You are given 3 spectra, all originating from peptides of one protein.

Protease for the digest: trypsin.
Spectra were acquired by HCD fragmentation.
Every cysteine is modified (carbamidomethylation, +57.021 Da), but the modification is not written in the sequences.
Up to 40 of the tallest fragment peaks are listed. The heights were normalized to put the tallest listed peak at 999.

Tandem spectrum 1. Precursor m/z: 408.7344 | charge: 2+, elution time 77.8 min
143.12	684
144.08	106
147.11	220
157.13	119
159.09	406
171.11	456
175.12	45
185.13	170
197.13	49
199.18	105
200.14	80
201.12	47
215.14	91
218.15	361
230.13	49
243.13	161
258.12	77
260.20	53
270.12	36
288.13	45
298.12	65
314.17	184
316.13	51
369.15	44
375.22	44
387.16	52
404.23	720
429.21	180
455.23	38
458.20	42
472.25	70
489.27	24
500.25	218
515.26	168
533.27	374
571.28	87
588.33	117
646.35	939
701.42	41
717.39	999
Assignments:
ion	m/z
y1 +K	147.11
y2 +A	218.15
y3 +W	404.23
y4 +E	533.27
y5 +L	646.35
y6 +A	717.39
b2 +VA	171.11
y2-H2O	200.14
y2-NH3	201.12
y4-H2O	515.26
a2	143.12
internal AL-CO	157.13
internal AL	185.13
internal LE-CO	215.14
internal WA-CO	230.13
internal LE	243.13
internal WA	258.12
internal EW-CO	288.13
internal EW-H2O	298.12
internal ALE	314.17
internal EW	316.13
internal EWA-H2O	369.15
internal EWA	387.16
internal LEW	429.21
internal ALEW	500.25
imm W	159.09
Top candidate: VALEWAK, 0.99

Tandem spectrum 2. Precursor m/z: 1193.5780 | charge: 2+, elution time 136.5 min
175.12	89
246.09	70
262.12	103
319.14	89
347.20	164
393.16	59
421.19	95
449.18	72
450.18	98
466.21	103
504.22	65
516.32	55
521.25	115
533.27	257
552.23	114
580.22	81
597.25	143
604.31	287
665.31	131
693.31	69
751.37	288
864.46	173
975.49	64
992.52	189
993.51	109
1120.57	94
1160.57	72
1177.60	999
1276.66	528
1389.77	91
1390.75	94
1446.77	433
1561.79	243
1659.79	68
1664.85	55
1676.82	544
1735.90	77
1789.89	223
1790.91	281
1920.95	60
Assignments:
ion	m/z
y1 +R	175.12
y3 +AT	347.20
y5 +GE	533.27
y6 +A	604.31
y7 +F	751.37
y8 +L	864.46
y9 +Q	992.52
y10 +Q	1120.57
y11 +G	1177.60
y12 +V	1276.66
y14 +GL	1446.77
y15 +D	1561.79
y16 +D	1676.82
y18 +MI	1920.95
b4	466.21
b5 +M	597.25
y9-NH3	975.49
y11-NH3	1160.57
y16-NH3	1659.79
b4-NH3	449.18
b5-NH3	580.22
b6-NH3	693.31
internal NM	246.09
internal FN	262.12
internal GFN	319.14
internal FNM	393.16
internal GFNM	450.18
Top candidate: FGFNMIDDGLVGQQLFAGEATR, 0.99

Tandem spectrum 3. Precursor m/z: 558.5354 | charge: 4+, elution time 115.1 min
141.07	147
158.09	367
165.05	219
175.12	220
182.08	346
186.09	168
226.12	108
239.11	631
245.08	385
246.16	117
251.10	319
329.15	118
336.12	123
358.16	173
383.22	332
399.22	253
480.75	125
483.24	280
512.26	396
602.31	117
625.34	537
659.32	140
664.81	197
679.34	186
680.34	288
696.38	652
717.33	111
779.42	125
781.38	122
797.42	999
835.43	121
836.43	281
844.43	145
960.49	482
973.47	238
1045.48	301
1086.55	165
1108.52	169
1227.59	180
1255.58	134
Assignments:
ion	m/z
y1 +R	175.12
y2 +A	246.16
y3 +H	383.22
y4 +E	512.26
y5 +L	625.34
y6 +A	696.38
y7 +T	797.42
y7(2+)	399.22
y8 +Y	960.49
y8(2+)	480.75
y11(2+) +DEL	659.32
b2 +NA	186.09
y7-H2O	779.42
a2	158.09
internal PQ	226.12
internal DE	245.08
internal DEL	358.16
Top candidate: NAFRPQTVDELYTALEHAR, 0.99

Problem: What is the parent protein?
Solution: 1,4-dihydroxy-2-naphthoyl-CoA synthase (menB, A0A150WP56, Bdellovibrio bacteriovorus).

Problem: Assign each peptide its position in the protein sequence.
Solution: NAFRPQTVDELYTALEHAR (44-62), VALEWAK (227-233), FGFNMIDDGLVGQQLFAGEATR (248-269).

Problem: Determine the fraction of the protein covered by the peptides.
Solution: Out of 299 residues, 48; that is 16%.